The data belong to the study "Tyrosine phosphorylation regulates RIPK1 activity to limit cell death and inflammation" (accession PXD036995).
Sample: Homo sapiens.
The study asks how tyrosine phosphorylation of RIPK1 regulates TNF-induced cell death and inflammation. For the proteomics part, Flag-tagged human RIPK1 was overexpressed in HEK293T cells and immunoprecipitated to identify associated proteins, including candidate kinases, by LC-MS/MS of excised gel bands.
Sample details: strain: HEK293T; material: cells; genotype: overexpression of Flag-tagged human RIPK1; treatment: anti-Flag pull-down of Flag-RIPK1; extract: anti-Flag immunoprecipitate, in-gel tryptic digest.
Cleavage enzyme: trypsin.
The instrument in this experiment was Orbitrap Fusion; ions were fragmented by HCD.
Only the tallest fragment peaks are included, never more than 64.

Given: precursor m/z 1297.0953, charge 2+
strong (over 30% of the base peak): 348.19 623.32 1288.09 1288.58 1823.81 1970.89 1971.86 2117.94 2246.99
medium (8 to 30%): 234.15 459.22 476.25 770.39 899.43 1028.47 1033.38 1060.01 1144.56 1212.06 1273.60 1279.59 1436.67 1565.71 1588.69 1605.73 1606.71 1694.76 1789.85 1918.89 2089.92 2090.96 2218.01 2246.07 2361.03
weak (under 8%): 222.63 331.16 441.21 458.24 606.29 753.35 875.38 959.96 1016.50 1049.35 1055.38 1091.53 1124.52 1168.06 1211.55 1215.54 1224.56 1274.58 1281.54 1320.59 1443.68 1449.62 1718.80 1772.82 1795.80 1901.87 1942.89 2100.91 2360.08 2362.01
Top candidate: GNSSESIEAIREYEEEFFQNSK
Estimated confidence: very high
Mods: none
Elemental formula: C111H165N29O43
Error: +5.6 ppm
Explained intensity: 74%
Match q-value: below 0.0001
Source protein: Dynamin-like GTPase OPA1, mitochondrial (OPA1, O60313)
Position in protein: 506-527
Precursor neutral mass: 2592.176 Da
Stretches of unproven order: G1-N2, S21-K22
Peak assignments: 234.15 is y2; 331.16 is y3-NH3; 348.19 is y3; 458.24 is y4-H2O; 459.22 is y4-NH3; 476.25 is y4; 606.29 is y5-NH3; 623.32 is y5; 753.35 is y6-NH3; 770.39 is y6; 875.38 is b9; 899.43 is y7; 959.96 is y15²⁺; 1016.50 is y16²⁺; 1028.47 is y8; 1060.01 is y17²⁺; 1124.52 is y18²⁺; 1144.56 is b11; 1168.06 is y19²⁺; 1211.55 is y20²⁺; 1212.06 is y20²⁺ isotope; 1215.54 is b21-NH3²⁺; 1273.60 is b12; 1288.09 is precursor-H2O²⁺; 1288.58 is precursor-NH3²⁺; 1320.59 is y10; 1436.67 is b13; 1449.62 is y11; 1565.71 is b14; 1588.69 is y12-NH3; 1605.73 is y12; 1694.76 is b15; 1718.80 is y13; 1772.82 is y14-NH3; 1789.85 is y14; 1795.80 is a16; 1823.81 is b16; 1901.87 is y15-NH3; 1918.89 is y15; 1942.89 is a17; 1970.89 is b17; 2100.91 is b18-NH3; 2117.94 is b18; 2360.08 is b20